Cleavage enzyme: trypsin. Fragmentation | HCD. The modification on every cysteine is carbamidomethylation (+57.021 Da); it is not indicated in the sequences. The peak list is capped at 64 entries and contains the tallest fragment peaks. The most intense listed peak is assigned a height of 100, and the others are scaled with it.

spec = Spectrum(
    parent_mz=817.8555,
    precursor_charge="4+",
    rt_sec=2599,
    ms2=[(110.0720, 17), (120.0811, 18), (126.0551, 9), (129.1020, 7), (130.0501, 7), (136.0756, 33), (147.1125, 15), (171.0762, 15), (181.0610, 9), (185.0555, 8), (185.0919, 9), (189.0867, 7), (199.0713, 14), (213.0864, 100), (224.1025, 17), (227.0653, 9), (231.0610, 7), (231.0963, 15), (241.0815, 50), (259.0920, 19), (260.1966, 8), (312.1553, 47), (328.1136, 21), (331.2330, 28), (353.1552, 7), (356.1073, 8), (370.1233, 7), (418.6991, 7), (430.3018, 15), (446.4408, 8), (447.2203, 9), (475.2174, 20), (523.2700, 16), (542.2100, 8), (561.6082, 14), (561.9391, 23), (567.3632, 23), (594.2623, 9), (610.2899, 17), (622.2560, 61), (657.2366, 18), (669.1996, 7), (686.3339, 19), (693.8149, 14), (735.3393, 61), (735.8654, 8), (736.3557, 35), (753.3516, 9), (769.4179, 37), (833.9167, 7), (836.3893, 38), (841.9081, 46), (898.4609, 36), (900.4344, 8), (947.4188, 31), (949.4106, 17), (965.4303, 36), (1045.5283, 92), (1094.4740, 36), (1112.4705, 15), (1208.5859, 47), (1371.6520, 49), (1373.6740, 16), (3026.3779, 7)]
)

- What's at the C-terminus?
  K, lysine.

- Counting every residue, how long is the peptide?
  It contains 28 residues.

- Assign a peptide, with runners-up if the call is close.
  ESASQHITEEEDDDPDVYYFESDHVALK 99%

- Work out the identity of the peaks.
  y1 = 147.11, y2 = 260.20, y3 = 331.23, y4 = 430.30, y5 = 567.36, y7 = 769.42, y8 = 898.46, y9 = 1045.53, y9^2+ = 523.27, y10 = 1208.59, y11 = 1371.65, y11^2+ = 686.33, y12^2+ = 735.87, y14^2+ = 841.91, y14^3+ = 561.61, y24^3+ = 965.43, b7 = 753.35, b10 = 1112.47, y1-18 = 129.10, b2-18 = 199.07, b6-18 = 622.26, b7-18 = 735.34, b8-18 = 836.39, b8-18^2+ = 418.70, b10-18 = 1094.47, a2 = 189.09, int DP-28 = 185.09, int DP = 213.09, int DD = 231.06, int TE = 231.10, int EE-18 = 241.08, int EE = 259.09, int PDV = 312.16, int DDP = 328.11, int SQH = 353.16, int PDVY = 475.22, immonium H = 110.07, immonium F = 120.08, immonium Y = 136.08, y14^3+ iso1 = 561.94